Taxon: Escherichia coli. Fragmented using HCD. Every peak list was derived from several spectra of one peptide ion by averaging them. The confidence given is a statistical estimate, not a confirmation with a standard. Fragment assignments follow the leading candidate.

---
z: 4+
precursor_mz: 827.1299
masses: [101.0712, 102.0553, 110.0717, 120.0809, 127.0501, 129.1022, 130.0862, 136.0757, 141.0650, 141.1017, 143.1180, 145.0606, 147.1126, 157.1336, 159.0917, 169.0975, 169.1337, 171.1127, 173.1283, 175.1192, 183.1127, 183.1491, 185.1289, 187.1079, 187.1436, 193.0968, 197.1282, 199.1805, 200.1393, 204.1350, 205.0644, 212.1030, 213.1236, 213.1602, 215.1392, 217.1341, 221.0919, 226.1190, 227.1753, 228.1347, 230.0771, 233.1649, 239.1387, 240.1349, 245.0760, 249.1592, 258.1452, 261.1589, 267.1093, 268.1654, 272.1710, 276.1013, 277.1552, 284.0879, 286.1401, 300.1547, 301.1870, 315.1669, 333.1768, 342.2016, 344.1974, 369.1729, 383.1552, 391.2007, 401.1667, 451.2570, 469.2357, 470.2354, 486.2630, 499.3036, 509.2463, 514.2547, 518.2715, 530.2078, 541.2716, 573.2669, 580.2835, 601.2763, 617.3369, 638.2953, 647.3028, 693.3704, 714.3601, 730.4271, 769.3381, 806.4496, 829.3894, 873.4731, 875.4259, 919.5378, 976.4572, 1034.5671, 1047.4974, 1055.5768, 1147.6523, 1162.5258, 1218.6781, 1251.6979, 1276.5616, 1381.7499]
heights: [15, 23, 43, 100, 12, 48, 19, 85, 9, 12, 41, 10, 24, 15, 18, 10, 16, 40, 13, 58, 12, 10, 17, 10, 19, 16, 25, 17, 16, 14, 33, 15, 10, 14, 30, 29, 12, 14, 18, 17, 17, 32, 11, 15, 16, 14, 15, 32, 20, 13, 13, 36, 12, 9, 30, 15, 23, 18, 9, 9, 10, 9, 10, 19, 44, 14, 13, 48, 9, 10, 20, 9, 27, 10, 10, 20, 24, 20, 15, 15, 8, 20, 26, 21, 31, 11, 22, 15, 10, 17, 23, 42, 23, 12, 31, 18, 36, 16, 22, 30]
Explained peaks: y1 = 147.1126, y2 = 204.1350, y3 = 333.1768, y4 = 470.2354, y5 = 601.2763, y6 = 714.3601, y7 = 829.3894, y8 = 976.4572, y9 = 1047.4974, y10 = 1162.5258, y11 = 1276.5616, b3 = 286.1401, b4 = 401.1667, b5 = 514.2547, y1-18 = 129.1022, y1-17 = 130.0862, y2-17 = 187.1079, y3-18 = 315.1669, b4-18 = 383.1552, a2 = 145.0606, a3 = 258.1452, a5 = 486.2630, int IDL = 342.2016, int PFV = 344.1974, E immonium = 102.0553, H immonium = 110.0717, F immonium = 120.0809
Possible identities:
* GDIDLEPFVTHTM(+15.99)SLDEINDAFDLMHEGK, probability 98%
PTMs: oxidation on M13 | Calculated mass: 3304.4904 Da | Matched intensity: 31% | Source protein: S-(hydroxymethyl)glutathione dehydrogenase (frmA, P25437) | Residues: 333-361